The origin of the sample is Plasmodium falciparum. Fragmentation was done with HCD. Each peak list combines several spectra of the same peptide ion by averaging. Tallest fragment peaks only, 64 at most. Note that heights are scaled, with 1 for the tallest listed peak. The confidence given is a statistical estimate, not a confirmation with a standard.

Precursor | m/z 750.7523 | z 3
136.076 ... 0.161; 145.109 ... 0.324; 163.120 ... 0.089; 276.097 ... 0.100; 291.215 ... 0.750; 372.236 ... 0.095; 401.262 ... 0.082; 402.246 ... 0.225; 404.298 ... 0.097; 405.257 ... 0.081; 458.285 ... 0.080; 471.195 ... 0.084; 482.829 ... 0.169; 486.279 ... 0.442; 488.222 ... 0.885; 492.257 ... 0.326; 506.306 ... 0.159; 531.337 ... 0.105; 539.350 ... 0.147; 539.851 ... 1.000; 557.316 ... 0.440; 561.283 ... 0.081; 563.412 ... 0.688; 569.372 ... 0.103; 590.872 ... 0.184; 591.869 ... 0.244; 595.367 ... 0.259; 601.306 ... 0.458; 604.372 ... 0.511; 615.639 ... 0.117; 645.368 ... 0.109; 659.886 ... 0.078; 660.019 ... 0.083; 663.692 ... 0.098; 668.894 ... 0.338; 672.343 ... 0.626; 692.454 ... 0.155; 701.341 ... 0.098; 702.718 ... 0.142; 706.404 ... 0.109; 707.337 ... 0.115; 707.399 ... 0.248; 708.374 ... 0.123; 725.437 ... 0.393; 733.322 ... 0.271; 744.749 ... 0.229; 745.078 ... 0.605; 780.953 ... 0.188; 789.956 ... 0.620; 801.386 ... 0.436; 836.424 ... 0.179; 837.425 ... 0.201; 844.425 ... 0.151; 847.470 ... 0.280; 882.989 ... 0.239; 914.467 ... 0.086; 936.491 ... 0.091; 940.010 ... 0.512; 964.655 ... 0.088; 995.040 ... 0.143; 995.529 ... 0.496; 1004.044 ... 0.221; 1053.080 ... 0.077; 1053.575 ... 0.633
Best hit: [iTRAQ4plex]-VQNADEIEENK[iTRAQ4plex]EK[iTRAQ4plex]K[iTRAQ4plex], secure
PTMs: an iTRAQ 4-plex tag on the N-terminus, an iTRAQ 4-plex tag on K11, an iTRAQ 4-plex tag on K13 and an iTRAQ 4-plex tag on K14
Theoretical neutral mass: 2249.2350 Da
Matched intensity: 65%
Bond coverage: 13 of 13
Order taken from the database: none
Peak assignments:
136.076 ... 0.161 (unknown); 145.109 ... 0.324 (intact tag); 163.120 ... 0.089 (unknown); 276.097 ... 0.100 (unknown); 291.215 ... 0.750 (y1); 372.236 ... 0.095 (b2); 401.262 ... 0.082 (unknown); 402.246 ... 0.225 (int. K[iTRAQ4plex]E); 404.298 ... 0.097 (unknown); 405.257 ... 0.081 (unknown); 458.285 ... 0.080 (a3); 471.195 ... 0.084 (unknown); 482.829 ... 0.169 (y4++); 486.279 ... 0.442 (b3); 488.222 ... 0.885 (unknown); 492.257 ... 0.326 (unknown); 506.306 ... 0.159 (unknown); 531.337 ... 0.105 (y5-NH3++); 539.350 ... 0.147 (unknown); 539.851 ... 1.000 (y5++); 557.316 ... 0.440 (b4); 561.283 ... 0.081 (unknown); 563.412 ... 0.688 (y2); 569.372 ... 0.103 (unknown); 590.872 ... 0.184 (unknown); 591.869 ... 0.244 (unknown); 595.367 ... 0.259 (y6-H2O++); 601.306 ... 0.458 (unknown); 604.372 ... 0.511 (y6++); 615.639 ... 0.117 (unknown); 645.368 ... 0.109 (unknown); 659.886 ... 0.078 (y7-H2O++); 660.019 ... 0.083 (unknown); 663.692 ... 0.098 (unknown); 668.894 ... 0.338 (y7++); 672.343 ... 0.626 (b5); 692.454 ... 0.155 (y3); 701.341 ... 0.098 (unknown); 702.718 ... 0.142 (unknown); 706.404 ... 0.109 (unknown); 707.337 ... 0.115 (unknown); 707.399 ... 0.248 (unknown); 708.374 ... 0.123 (unknown); 725.437 ... 0.393 (y8++); 733.322 ... 0.271 (unknown); 744.749 ... 0.229 (prec-H2O+++); 745.078 ... 0.605 (prec-NH3+++); 780.953 ... 0.188 (y9-H2O++); 789.956 ... 0.620 (y9++); 801.386 ... 0.436 (b6); 836.424 ... 0.179 (unknown); 837.425 ... 0.201 (unknown); 844.425 ... 0.151 (b12++); 847.470 ... 0.280 (y10++); 882.989 ... 0.239 (y11++); 914.467 ... 0.086 (b7); 936.491 ... 0.091 (unknown); 940.010 ... 0.512 (y12++); 964.655 ... 0.088 (y4); 995.040 ... 0.143 (y13-H2O++); 995.529 ... 0.496 (y13-NH3++); 1004.044 ... 0.221 (y13++); 1053.080 ... 0.077 (unknown); 1053.575 ... 0.633 (unknown)